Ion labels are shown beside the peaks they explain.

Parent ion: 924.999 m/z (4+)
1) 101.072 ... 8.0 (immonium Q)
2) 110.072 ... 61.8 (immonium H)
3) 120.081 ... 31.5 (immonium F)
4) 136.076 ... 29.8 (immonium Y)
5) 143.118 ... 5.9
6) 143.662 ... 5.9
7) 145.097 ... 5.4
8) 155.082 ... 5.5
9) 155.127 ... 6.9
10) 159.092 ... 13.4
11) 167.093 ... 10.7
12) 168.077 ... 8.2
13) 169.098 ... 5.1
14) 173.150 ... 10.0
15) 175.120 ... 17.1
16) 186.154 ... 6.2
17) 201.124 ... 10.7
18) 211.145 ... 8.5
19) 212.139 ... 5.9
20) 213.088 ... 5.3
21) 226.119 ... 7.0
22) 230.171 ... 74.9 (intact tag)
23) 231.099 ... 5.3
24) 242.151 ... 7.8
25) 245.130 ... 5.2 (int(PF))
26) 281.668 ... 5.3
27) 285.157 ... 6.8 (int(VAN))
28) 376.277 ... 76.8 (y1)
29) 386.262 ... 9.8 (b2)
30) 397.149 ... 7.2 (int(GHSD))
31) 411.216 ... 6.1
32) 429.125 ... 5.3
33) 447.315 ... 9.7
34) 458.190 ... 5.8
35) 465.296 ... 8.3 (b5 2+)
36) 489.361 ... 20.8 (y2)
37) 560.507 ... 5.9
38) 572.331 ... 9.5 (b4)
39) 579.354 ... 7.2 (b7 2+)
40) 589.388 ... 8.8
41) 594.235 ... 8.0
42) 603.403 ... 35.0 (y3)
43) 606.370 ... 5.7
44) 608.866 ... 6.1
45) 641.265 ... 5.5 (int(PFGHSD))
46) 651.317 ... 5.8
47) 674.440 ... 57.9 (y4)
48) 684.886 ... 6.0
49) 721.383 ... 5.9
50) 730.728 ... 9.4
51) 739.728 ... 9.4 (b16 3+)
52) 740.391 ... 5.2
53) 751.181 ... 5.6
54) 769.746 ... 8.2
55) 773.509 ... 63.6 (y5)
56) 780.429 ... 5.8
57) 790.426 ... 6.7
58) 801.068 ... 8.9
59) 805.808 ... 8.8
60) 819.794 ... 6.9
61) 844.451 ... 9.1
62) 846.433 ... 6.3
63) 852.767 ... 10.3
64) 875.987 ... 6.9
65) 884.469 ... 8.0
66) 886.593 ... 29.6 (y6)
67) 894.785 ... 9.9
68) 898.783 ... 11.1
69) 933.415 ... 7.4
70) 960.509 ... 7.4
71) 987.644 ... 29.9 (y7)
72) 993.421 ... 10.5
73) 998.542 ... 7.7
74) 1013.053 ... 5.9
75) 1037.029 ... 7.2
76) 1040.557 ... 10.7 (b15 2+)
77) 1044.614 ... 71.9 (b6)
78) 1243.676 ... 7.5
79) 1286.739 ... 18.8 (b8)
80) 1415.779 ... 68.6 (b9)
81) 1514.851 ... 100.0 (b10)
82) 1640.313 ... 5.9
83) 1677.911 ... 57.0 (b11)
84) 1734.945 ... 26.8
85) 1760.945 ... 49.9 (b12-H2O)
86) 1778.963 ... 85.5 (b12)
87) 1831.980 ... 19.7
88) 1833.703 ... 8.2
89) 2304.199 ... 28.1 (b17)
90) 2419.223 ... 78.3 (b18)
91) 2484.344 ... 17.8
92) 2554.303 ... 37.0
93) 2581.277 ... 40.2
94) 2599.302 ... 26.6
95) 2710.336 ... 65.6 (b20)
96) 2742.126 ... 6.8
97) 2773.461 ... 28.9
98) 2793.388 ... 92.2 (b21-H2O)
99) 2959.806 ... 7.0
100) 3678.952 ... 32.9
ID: [+229.1629]-GVADK[+229.1629]DIEEVYTPFGHSDYQTIVANIK[+229.1629] [secure, 99%]
Molecular formula: C159[13C]12H265N36[15N]3O51
Observed mass: 3695.967 Da
Residues whose order the peaks leave open: G1-V2, A3-D4, P13-G15, Y19-Q20

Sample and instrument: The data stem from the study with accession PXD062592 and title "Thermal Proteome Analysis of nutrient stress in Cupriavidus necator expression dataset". Sampled organism(s): Cupriavidus necator H16. Digestion protease: trypsin. Recorded on Q Exactive. Processing: isotope clusters collapsed and converted to charge 1; other peaks left as measured.